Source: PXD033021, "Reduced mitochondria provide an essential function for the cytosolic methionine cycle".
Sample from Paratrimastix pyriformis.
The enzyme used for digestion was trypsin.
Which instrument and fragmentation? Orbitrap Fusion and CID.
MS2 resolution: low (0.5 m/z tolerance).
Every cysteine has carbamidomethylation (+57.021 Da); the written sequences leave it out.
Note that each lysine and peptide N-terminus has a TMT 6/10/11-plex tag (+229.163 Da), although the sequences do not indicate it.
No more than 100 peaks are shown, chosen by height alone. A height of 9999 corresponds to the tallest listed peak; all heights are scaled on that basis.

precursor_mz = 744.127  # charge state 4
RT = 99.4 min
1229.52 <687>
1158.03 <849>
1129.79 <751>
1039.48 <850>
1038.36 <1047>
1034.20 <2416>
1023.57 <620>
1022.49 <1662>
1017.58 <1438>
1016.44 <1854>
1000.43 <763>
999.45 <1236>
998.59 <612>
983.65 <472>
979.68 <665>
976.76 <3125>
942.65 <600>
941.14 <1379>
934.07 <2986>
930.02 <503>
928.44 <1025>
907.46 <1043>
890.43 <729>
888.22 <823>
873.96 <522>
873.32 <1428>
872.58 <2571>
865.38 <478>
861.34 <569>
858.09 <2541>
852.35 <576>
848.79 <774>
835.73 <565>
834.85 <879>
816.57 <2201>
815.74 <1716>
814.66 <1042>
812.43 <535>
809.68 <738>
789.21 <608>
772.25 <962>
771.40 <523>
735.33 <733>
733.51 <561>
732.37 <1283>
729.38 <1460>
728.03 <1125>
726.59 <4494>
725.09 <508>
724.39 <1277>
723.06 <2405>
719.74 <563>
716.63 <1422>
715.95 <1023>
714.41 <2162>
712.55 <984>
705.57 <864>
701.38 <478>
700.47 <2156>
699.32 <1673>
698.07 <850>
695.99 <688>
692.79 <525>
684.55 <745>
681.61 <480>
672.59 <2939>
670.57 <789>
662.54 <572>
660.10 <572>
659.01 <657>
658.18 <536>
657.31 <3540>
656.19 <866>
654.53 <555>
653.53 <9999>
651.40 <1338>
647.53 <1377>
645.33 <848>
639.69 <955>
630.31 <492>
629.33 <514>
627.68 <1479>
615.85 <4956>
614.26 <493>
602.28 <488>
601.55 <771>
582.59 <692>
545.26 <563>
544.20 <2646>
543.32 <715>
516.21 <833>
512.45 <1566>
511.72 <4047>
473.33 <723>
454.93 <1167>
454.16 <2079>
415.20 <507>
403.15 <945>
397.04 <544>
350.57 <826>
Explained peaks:
403.15  y3 +IDR
1016.44  y8
872.58  y14²⁺
941.14  y15²⁺ +H
976.76  y16²⁺ +A
1034.20  y17²⁺ +D
907.46  b5
454.16  b5²⁺
1022.49  b6 +D
511.72  b6²⁺
615.85  b8²⁺ +AH
672.59  b9²⁺ +I
873.32  b12²⁺ +FVR
979.68  b14²⁺ +PD
653.53  b14³⁺
1158.03  b17²⁺ +QVE
934.07  b21³⁺
771.40  y6-H2O
999.45  y8-NH3
890.43  b5-NH3
772.25  y6-NH3 or b17³⁺
1000.43  y8-NH3 M+1
1017.58  y8 M+1
1023.57  b6 M+1
Suggested sequence: RFMQDDAHIFVRPDQVEQEIDR - 99%
Modified residues: only the fixed ones
Elemental formula: C126[13C]4H202N37[15N]O40S
Calculated monoisotopic mass: 2972.4766 Da
Share of listed intensity explained: 40%
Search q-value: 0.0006
Source protein: threonine--tRNA ligase (PAPYR_30, A0ABQ8UUP6)